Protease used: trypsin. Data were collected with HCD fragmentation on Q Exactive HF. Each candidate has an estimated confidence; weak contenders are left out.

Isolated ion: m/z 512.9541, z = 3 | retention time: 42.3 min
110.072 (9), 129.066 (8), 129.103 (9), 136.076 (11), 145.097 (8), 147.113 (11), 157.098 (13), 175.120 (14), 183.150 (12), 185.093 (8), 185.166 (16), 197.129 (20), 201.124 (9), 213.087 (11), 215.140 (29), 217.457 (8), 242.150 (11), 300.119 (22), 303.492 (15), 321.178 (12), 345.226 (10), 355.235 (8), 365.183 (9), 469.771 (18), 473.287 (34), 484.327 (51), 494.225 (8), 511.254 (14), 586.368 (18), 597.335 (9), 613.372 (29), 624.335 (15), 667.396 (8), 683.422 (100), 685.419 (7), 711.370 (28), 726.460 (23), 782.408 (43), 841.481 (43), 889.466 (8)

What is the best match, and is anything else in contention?
QILQNEQPLQVAR, probability 99%

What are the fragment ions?
683.422 → y6
473.287 → y4
586.368 → y5
175.120 → y1
242.150 → b2
345.226 → y3
597.335 → b5
355.235 → b3

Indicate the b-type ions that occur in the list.
b2, b3 and b5.